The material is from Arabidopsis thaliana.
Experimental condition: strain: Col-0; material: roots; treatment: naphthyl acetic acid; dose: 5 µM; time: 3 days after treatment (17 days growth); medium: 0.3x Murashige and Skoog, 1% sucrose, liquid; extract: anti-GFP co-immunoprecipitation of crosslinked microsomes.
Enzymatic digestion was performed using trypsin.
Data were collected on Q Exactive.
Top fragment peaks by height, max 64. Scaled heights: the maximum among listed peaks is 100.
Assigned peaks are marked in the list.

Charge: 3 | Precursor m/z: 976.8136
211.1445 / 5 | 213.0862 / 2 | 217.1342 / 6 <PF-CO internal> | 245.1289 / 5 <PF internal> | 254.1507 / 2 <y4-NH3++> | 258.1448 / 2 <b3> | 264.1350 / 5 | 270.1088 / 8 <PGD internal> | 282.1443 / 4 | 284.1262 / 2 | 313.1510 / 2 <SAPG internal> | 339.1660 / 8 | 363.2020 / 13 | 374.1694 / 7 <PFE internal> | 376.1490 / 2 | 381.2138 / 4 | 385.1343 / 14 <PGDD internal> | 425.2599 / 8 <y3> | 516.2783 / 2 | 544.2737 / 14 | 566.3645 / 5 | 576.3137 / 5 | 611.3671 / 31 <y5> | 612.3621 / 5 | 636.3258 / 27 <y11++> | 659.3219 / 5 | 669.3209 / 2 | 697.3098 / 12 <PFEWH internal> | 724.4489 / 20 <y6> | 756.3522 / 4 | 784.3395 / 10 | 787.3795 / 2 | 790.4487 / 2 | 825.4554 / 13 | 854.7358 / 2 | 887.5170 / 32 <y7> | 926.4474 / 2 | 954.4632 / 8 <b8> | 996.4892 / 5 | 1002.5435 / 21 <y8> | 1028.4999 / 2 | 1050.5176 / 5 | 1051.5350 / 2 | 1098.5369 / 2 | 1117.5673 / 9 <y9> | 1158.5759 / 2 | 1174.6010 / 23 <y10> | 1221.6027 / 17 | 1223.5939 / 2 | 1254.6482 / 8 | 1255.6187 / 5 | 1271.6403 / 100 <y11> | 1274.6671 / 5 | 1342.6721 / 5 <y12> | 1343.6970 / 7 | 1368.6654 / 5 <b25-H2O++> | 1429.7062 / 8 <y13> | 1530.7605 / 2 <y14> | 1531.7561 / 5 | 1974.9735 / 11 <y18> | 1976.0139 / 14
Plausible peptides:
- AVSPFEWHPFSITSAPGDDYLSVHIR [very high, 99%]
Modifications: none
Calculated mass: 2927.4242 Da
Error: -1.8 ppm
Cleavages seen: 13 of 25